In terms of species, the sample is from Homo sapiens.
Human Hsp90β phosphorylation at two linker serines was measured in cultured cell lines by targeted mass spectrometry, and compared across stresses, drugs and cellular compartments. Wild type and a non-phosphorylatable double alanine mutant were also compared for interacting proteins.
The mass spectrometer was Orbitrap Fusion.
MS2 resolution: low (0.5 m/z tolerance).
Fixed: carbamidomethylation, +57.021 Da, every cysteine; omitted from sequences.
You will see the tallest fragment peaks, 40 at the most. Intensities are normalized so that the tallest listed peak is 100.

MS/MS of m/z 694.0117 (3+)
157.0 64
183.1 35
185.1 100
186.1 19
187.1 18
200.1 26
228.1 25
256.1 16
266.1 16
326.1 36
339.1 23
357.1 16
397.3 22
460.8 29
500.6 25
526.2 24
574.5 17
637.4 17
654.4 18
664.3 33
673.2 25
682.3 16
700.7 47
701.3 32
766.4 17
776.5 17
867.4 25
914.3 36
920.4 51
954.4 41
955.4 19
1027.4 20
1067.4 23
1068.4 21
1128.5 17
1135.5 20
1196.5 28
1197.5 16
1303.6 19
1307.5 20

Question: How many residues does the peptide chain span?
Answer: It contains 20 residues.

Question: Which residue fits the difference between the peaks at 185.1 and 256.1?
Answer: Here the gap is 71.0, a match for alanine (A) with its residue mass of 71.0.

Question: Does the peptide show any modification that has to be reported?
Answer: Yes. To report: a heavy SILAC label on K20.

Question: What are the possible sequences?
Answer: LAASGEGGLQELSGHFENQK(+8) (almost certain)

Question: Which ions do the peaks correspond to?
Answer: 185.1: b2; 157.0: a2; 954.4: y8; 1196.5: y10; 673.2: y5; 228.1: a3; 867.4: y7; 526.2: y4; 1067.4: y9; 397.3: y3; 1307.5: y11-NH3; 955.4: y8 M+1; 776.5: y14++; 256.1: b3; 266.1: y2-NH3; 1197.5: y10 M+1

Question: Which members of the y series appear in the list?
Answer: y3, y4, y5, y7, y8, y9, y10 and y14.

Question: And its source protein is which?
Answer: Drebrin (DBN1, Q16643), residues 43 to 62.

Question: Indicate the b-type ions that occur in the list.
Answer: b2 and b3.

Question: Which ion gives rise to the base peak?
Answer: The signal at m/z 185.1 corresponds to b2, namely the first 2 residues (LA), charge 1+.